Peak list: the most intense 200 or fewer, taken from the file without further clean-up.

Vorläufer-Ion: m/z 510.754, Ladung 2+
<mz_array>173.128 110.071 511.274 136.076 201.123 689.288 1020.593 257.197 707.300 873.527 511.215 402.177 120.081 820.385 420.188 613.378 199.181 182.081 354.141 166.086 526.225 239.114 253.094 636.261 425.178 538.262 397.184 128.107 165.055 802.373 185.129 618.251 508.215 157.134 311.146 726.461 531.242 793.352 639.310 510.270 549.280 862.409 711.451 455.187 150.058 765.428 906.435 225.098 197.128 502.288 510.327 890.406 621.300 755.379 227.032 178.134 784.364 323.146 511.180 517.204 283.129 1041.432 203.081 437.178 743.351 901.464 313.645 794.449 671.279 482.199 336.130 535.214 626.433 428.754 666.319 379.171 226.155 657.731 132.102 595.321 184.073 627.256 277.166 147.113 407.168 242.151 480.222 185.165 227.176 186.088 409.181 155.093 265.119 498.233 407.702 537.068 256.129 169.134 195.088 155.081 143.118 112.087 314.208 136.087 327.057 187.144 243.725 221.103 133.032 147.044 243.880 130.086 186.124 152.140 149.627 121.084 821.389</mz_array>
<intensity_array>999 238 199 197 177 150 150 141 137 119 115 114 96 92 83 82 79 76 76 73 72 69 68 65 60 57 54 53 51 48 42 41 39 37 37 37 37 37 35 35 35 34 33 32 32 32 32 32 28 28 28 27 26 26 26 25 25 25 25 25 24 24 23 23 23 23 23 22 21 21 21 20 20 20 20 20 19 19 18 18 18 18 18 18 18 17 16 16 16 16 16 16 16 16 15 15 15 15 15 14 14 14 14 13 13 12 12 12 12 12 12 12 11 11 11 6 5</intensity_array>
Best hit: SIIATDHTY
ID confidence: 99%
Mods: none; Molecular formula: C45H69N11O16; Calculated mass: 1019.4924 Da; Backbone bonds with an ion: 7 of 8
Ion assignments:
110.071,imm(H)
136.076,imm(Y)
157.134,internal IA-CO
173.128,a2
182.081,y1
185.129,internal IA
199.181,internal II-CO
201.123,b2
221.103,internal HT-H2O
225.098,internal DH-CO
227.176,internal II
239.114,internal HT
253.094,internal DH
265.119,y2-H2O
283.129,y2
314.208,b3
336.130,internal TDH-H2O
354.141,internal TDH
402.177,y3-H2O
420.188,y3
425.178,internal ATDH
455.187,internal TDHT
517.204,y4-H2O
535.214,y4
618.251,y5-H2O
636.261,y5
689.288,y6-H2O
707.300,y6
802.373,y7-H2O
820.385,y7
821.389,y7 isotope

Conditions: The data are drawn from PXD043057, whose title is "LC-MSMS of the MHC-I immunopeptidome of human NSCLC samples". Sample origin: Homo sapiens. The analysis was done without digesting the sample with a protease. The spectra were recorded on orbitrap.